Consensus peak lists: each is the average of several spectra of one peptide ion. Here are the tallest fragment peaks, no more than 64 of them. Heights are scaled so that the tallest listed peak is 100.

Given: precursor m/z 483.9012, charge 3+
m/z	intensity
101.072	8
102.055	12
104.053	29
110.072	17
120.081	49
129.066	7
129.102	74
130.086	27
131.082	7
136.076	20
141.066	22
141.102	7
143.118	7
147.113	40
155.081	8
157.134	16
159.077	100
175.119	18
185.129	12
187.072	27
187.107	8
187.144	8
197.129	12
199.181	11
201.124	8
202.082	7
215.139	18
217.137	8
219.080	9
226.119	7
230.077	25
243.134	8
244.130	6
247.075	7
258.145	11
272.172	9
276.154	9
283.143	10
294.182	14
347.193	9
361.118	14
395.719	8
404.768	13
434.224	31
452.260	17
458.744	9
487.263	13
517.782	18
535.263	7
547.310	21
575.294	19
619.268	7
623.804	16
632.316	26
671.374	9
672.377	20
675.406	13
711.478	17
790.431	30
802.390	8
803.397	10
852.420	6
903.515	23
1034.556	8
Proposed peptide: DANDMLDKLSAEK
Match probability: 0.99
Modifications: none; Theoretical neutral mass: 1448.6817 Da; Bonds covered: 11 of 12; Protein's organism: Escherichia coli
Fragment ions: 147.11 y1, 276.15 y2, 347.19 y3, 434.22 y4, 547.31 y5, 675.41 y6, 790.43 y7, 395.72 y7²⁺, 903.52 y8, 452.26 y8²⁺, 1034.56 y9, 517.78 y9²⁺, 575.29 y10²⁺, 632.32 y11²⁺, 187.07 b2, 129.10 y1-H2O, 130.09 y1-NH3, 258.15 y2-H2O, 623.80 y11-NH3²⁺, 159.08 a2, 201.12 internal-LS, 202.08 internal-ND-CO, 219.08 internal-DM-CO, 230.08 internal-ND, 244.13 internal-DK, 247.08 internal-DM, 361.12 internal-NDM, 102.06 imm E, 104.05 imm M

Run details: The specimen is from Escherichia coli. Tandem mass spectra were obtained by HCD.